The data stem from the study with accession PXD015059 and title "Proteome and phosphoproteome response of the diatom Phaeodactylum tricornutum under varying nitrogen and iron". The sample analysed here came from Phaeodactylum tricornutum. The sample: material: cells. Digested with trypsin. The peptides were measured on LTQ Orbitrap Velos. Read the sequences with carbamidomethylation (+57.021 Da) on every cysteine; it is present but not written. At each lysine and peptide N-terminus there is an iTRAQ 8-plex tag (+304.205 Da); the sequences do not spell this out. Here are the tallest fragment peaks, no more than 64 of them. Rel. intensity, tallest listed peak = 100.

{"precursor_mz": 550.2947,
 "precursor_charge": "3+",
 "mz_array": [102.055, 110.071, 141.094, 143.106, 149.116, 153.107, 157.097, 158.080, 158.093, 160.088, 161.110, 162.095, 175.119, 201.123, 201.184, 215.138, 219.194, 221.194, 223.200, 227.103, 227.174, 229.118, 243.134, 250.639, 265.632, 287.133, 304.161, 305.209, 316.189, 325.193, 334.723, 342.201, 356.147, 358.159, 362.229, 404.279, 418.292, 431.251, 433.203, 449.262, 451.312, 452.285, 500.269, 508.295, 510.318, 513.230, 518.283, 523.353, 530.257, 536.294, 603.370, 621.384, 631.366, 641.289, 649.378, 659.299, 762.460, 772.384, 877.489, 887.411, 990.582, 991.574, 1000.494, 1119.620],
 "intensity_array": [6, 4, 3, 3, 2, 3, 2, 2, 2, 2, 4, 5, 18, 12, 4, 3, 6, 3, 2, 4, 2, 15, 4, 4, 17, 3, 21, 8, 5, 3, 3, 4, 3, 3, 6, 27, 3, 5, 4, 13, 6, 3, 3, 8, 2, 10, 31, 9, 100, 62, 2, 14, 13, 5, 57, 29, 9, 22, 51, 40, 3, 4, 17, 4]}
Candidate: GSSILDLEPEER
Estimated probability: 99%
Modifications: only the fixed ones; Elemental formula: C63[13C]7H117N18[15N]O26; Bond coverage: 10 of 11; Species: Phaeodactylum tricornutum
Explained peaks: 530.257 (y4), 536.294 (b3), 649.378 (b4), 877.489 (b6), 887.411 (y7), 518.283 (b3-H2O), 659.299 (y5), 772.384 (y6), 304.161 (y2), 175.119 (y1), 265.632 (y4(2+)), 1000.494 (y8), 229.118 (internal-LD), 621.384 (a4), 449.262 (b2), 631.366 (b4-H2O), 201.123 (internal-SI), 513.230 (y4-NH3), 762.460 (b5), 102.055 (E immonium), 641.289 (y5-H2O), 431.251 (b2-H2O), 243.134 (internal-LE), 342.201 (internal-ILD), 1119.620 (b8), 227.103 (internal-EP), 433.203 (y3), 990.582 (b7), 215.138 (internal-LE-CO), 358.159 (internal-DLE), 287.133 (y2-NH3), 356.147 (internal-EPE), 158.093 (y1-NH3), 227.174 (internal-IL)